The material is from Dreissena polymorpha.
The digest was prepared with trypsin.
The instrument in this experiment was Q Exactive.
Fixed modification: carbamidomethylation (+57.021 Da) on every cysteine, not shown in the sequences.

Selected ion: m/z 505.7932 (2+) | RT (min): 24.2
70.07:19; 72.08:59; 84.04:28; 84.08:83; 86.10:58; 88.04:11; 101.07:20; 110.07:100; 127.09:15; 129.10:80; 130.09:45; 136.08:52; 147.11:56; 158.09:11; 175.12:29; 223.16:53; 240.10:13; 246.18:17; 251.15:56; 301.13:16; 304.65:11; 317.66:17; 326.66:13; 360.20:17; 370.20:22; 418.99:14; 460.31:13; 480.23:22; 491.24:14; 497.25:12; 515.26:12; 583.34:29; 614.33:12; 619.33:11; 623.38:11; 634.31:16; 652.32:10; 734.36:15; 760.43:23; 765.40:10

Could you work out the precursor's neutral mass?
1009.572 Da [(m/z − 1.00728) × 2].

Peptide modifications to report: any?
Negative.

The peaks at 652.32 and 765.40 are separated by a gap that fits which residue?
They sit 113.08 apart, and that matches leucine or isoleucine (L/I) (residue mass 113.08).

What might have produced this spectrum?
HLHYTLVK
Confidence in the match: almost certain, 99%
Competing matches: none

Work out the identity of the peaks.
m/z 147.11: y1
m/z 246.18: y2
m/z 460.31: y4
m/z 623.38: y5
m/z 760.43: y6
m/z 251.15: b2
m/z 652.32: b5
m/z 326.66: b5^2+
m/z 765.40: b6
m/z 129.10: y1-H2O
m/z 130.09: y1-NH3
m/z 370.20: b3-H2O
m/z 634.31: b5-H2O
m/z 317.66: b5-H2O^2+
m/z 223.16: a2
m/z 301.13: HY internal
m/z 515.26: LHYT internal
m/z 72.08: Imm-V
m/z 84.08: Imm-K-NH3
m/z 86.10: Imm-L/I
m/z 110.07: Imm-H
m/z 136.08: Imm-Y